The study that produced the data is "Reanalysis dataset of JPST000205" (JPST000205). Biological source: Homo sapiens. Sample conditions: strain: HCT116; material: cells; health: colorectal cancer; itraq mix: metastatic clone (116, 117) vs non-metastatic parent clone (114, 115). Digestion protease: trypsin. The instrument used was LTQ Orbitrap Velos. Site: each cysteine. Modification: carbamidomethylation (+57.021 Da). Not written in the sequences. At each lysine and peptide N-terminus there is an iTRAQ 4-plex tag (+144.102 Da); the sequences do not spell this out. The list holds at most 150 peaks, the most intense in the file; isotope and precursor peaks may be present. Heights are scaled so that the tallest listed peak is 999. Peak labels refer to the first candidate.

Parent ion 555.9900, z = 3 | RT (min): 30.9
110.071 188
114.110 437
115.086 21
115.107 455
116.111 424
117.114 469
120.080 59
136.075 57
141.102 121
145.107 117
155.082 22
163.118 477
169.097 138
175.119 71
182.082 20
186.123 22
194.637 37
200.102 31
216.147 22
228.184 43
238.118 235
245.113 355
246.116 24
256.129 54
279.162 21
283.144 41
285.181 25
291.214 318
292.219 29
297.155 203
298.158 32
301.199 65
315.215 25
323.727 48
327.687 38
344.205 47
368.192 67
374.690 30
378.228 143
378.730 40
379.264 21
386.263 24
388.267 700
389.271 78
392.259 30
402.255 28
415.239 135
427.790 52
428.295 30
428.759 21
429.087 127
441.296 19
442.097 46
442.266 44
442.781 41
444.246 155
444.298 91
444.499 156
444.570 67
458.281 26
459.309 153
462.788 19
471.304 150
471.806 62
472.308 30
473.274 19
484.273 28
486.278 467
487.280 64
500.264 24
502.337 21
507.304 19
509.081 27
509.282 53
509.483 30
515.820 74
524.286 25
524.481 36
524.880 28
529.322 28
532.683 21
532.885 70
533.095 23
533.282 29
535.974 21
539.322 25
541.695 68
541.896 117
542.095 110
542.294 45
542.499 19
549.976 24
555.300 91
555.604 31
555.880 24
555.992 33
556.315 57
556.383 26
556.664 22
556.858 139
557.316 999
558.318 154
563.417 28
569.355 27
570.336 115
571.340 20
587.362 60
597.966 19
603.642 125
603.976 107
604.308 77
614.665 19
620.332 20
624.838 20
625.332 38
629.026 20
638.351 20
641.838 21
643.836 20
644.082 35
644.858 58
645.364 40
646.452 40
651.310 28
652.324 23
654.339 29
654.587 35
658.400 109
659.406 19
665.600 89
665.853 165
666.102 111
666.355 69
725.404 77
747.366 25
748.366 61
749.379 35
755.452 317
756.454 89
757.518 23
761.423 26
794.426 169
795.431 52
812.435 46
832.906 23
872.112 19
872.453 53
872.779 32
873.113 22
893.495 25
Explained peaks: 291.214 y1 | 388.267 y2 | 194.637 y2++ | 459.309 y3 | 587.362 y4 | 658.400 y5 | 755.452 y6 | 378.228 y6++ | 484.273 y14+++ | 216.147 b1 | 344.205 b2 | 415.239 b3 | 486.278 b4 | 725.404 b7 | 812.435 b8 | 186.123 y2-NH3++ | 441.296 y3-H2O | 569.355 y4-H2O | 570.336 y4-NH3 | 794.426 b8-H2O | 893.495 b9-H2O | 458.281 a4 | 555.992 precursor+++ | 238.118 int PAS-H2O | 256.129 int PAS | 297.155 int PAQ | 368.192 int PAQA | 145.107 tag ion | 114.110 reporter | 115.107 reporter | 116.111 reporter | 117.114 reporter | 292.219 y1 iso1 | 298.158 int PAQ iso1 | 378.730 y6++ iso1 | 389.271 y2 iso1 | 487.280 b4 iso1 | 571.340 y4-NH3 iso1 | 659.406 y5 iso1 | 756.454 y6 iso1 | 795.431 b8-H2O iso1
Shortlist: {"AQAAAPASVPAQAPK": 0.99}
Modified residues: only the fixed ones
Formula: C68[13C]6H124N20[15N]2O21
Monoisotopic mass: 1664.9453 Da
Bonds covered: 12 of 14
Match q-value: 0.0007
Protein's organism: Homo sapiens
Neutral mass: 1664.948 Da
Order not fixed by the main ion series: A5-A7